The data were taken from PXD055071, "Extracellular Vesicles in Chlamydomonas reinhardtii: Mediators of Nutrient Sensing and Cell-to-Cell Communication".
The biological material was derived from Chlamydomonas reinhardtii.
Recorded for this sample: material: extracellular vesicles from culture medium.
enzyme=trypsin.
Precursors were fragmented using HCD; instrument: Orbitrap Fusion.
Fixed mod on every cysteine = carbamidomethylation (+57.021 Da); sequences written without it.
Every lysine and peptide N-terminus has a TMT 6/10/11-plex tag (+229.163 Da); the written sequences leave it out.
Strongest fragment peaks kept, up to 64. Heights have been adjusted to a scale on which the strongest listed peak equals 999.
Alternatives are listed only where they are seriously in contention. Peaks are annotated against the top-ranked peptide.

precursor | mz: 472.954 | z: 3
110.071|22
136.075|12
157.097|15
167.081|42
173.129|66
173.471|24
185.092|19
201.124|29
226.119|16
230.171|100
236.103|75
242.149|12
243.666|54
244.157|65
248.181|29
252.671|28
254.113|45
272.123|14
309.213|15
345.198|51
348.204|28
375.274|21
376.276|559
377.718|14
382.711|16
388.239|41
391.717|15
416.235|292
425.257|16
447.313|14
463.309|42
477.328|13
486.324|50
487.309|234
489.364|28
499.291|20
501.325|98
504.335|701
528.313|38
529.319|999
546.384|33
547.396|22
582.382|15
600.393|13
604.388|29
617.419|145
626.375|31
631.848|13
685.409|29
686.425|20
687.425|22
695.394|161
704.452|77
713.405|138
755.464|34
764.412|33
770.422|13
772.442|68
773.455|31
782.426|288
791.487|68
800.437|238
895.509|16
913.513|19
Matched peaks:
ion	m/z
int. PS-CO	157.10
int. PS-H2O	167.08
int. SL-CO	173.13
int. PS	185.09
int. SL	201.12
tag ion	230.17
int. LQ	242.15
y2-NH3++	244.16
y2++	252.67
int. PSS-H2O	254.11
int. PSS	272.12
y3++	309.21
b1+	345.20
y1+	376.28
a2+	388.24
b2+	416.24
y2-H2O+	486.32
y2-NH3+	487.31
a3+	501.33
y2+	504.34
b3+	529.32
y3-NH3+	600.39
y3+	617.42
b4+	626.38
a5+	685.41
y4-NH3+	687.43
b5-H2O+	695.39
y4+	704.45
b5+	713.41
a6+	772.44
b6-H2O+	782.43
y5+	791.49
b6+	800.44
b7-H2O+	895.51
b7+	913.51
Assignment: DALPSSLQK (confidence 99%)
Bond coverage: 8 of 8
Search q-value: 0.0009
From protein: Transmembrane protein (CHLRE_13g591851v5, A0A2K3D158)
Residues: 10-18
Organism: Chlamydomonas reinhardtii
Precursor neutral mass: 1415.840 Da